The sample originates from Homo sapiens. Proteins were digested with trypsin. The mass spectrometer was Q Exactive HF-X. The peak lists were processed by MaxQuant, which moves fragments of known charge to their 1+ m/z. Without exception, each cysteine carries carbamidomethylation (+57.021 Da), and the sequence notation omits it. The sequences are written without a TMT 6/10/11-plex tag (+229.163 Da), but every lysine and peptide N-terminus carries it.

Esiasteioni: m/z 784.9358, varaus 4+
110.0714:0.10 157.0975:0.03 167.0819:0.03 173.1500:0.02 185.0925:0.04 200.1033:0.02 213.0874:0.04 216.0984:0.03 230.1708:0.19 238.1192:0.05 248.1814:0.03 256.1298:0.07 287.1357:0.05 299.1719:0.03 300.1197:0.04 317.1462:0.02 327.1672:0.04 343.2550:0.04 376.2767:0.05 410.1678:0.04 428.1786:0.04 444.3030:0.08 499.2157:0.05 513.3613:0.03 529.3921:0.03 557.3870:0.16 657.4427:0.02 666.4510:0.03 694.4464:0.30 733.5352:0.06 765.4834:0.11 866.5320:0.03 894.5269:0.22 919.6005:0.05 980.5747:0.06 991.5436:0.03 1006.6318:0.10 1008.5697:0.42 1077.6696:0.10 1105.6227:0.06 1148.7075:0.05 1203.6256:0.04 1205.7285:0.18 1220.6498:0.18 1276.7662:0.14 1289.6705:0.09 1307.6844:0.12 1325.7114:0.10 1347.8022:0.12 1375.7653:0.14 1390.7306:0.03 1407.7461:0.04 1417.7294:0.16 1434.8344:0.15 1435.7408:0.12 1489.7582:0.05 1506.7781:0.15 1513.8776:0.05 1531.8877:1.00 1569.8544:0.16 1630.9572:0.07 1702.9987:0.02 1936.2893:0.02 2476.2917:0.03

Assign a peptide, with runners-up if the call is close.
{"LTIHAENPDSQAVPSAAGAASGEKK": "secure, 99%"}

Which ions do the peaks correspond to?
* 376.2767 = y1
* 733.5352 = y2
* 919.6005 = y4
* 1006.6318 = y5
* 1077.6696 = y6
* 1148.7075 = y7
* 1205.7285 = y8
* 1276.7662 = y9
* 1347.8022 = y10
* 1434.8344 = y11
* 1531.8877 = y12
* 1630.9572 = y13
* 343.2550 = b1
* 444.3030 = b2
* 557.3870 = b3
* 694.4464 = b4
* 765.4834 = b5
* 894.5269 = b6
* 1008.5697 = b7
* 1105.6227 = b8
* 1220.6498 = b9
* 1307.6844 = b10
* 1435.7408 = b11
* 1506.7781 = b12
* 1513.8776 = y12-H2O
* 991.5436 = b7-NH3
* 1203.6256 = b9-NH3
* 1289.6705 = b10-H2O
* 1417.7294 = b11-H2O
* 1489.7582 = b12-NH3
* 529.3921 = a3
* 666.4510 = a4
* 866.5320 = a6
* 980.5747 = a7
* 1407.7461 = a11
* 157.0975 = internal PS-CO
* 167.0819 = internal PS-H2O
* 185.0925 = internal PS
* 200.1033 = internal QA
* 213.0874 = internal PD
* 216.0984 = internal SQ
* 238.1192 = internal PSA-H2O
* 256.1298 = internal PSA
* 287.1357 = internal SQA
* 299.1719 = internal QAV
* 300.1197 = internal PDS
* 327.1672 = internal PSAA
* 428.1786 = internal PDSQ
* 499.2157 = internal PDSQA
* 110.0714 = H immonium
* 230.1708 = tag ion

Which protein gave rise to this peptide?
Multiple PDZ domain protein (MPDZ, O75970), residues 1558 to 1582.

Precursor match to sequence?
The calculated m/z comes out at 784.9356, for an error of +0.3 ppm.

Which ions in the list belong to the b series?
b1, b2, b3, b4, b5, b6, b7, b8, b9, b10, b11 and b12.